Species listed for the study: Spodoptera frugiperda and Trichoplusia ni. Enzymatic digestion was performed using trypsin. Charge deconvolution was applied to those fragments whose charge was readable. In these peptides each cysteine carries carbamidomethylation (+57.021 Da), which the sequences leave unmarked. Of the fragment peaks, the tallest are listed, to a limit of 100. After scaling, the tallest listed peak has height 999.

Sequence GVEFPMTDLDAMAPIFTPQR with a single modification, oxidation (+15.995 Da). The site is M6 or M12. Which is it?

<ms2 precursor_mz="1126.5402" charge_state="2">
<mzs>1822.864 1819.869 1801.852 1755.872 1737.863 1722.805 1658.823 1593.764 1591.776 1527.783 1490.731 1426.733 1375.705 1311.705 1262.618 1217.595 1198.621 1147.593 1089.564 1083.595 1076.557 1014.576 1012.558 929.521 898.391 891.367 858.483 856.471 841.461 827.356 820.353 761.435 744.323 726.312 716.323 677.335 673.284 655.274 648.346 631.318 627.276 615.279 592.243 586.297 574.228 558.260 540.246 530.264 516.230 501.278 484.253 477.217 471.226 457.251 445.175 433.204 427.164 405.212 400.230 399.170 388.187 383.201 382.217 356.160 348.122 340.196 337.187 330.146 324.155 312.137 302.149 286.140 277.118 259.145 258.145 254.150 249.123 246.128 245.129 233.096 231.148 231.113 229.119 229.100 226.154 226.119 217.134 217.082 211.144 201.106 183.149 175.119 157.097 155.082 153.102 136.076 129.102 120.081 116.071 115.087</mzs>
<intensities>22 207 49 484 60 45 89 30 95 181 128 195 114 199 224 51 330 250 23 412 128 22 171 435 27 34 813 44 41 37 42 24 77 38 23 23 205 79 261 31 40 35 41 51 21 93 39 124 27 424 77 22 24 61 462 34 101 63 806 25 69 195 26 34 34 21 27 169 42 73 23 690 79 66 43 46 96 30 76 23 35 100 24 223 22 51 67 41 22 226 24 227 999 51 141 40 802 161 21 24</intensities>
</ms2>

Supporting ion data: y9 at 1076.557, y10 at 1147.593 and y11 at 1262.618. Fit: M12, not M6. Answer: M12 (GVEFPMTDLDAM[Oxidation]APIFTPQR).

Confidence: 0.99
Marked peaks: 120.081 imm. F; 129.102 a2; 157.097 b2; 175.119 y1; 183.149 internal-PI-CO; 201.106 internal-PM-CO; 211.144 internal-PI; 217.082 internal-TD; 217.134 internal-FP-CO; 226.119 internal-PQ; 229.100 internal-PM; 229.119 internal-VE; 231.113 internal-FT-H2O; 233.096 internal-MT; 245.129 internal-FP; 249.123 internal-FT; 258.145 a3; 277.118 internal-EF; 286.140 b3; 312.137 internal-PMT-H2O; 330.146 internal-PMT; 348.122 internal-MTD; 382.217 y3-H2O; 383.201 y3-NH3; 400.230 y3; 405.212 a4; 433.204 b4; 445.175 internal-PMTD; 477.217 internal-FPMT; 484.253 y4-NH3; 501.278 y4; 530.264 b5; 558.260 internal-PMTDL; 631.318 y5-NH3; 648.346 y5; 673.284 internal-PMTDLD; 761.435 y6; 841.461 y7-NH3; 858.483 y7; 929.521 y8; 1012.558 y9-CH4SO; 1076.557 y9; 1083.595 y10-CH4SO; 1147.593 y10; 1198.621 y11-CH4SO; 1262.618 y11; 1311.705 y12-CH4SO; 1375.705 y12; 1426.733 y13-CH4SO; 1490.731 y13; 1527.783 y14-CH4SO; 1591.776 y14; 1658.823 y15-CH4SO; 1722.805 y15; 1755.872 y16-CH4SO; 1801.852 y16-H2O; 1819.869 y16